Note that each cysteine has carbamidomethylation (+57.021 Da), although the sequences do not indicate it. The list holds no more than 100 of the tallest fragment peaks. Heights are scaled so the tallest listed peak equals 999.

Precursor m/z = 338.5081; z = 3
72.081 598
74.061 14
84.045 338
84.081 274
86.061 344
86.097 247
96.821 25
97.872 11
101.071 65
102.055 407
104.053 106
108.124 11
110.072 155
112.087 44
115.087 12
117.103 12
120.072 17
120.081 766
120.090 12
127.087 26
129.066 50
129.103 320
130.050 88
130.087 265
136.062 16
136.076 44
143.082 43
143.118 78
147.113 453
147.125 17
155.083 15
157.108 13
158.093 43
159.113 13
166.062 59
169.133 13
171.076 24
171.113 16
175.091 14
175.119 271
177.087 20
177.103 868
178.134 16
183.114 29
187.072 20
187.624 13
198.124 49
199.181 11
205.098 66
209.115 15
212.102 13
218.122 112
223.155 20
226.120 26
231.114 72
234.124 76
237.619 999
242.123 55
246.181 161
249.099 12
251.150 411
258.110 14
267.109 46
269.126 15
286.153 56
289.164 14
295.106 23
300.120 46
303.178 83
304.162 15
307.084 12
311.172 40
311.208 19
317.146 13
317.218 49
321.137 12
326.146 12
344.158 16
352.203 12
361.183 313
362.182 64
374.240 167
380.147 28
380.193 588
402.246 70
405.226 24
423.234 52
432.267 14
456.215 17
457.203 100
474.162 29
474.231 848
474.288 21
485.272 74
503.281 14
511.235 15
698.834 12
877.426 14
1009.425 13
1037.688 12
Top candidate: LHEMEGAVK, probability 99%
Monoisotopic mass: 1012.5012 Da
Intensity explained: 42%
Cleavages seen: 7 of 8
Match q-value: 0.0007
Organism: Homo sapiens
Neutral mass: 1012.502 Da
Peaks accounted for: V immonium (72.08) | y1^2 (74.06) | E-H2O immonium (84.05) | K-NH3 immonium (84.08) | L/I immonium (86.10) | E immonium (102.06) | M immonium (104.05) | H immonium (110.07) | y1-H2O (129.10) | y1-NH3 (130.09) | y1 (147.11) | y3^2 (159.11) | y4^2 (187.62) | a2 (223.16) | y2 (246.18) | b2 (251.15) | internal-EGA (258.11) | y3 (317.22) | a3 (352.20) | b3-H2O (362.18) | y4 (374.24) | b3 (380.19) | y5-H2O (485.27) | y5 (503.28) | b4 (511.24)

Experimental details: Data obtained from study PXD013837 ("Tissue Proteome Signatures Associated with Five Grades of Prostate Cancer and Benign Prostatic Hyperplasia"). In terms of species, the sample is from Homo sapiens. Conditions of this sample: material: prostate tissue; clinical group: benign prostatic hyperplasia. The digestion used trypsin. Precursors were fragmented using HCD; instrument: Q Exactive.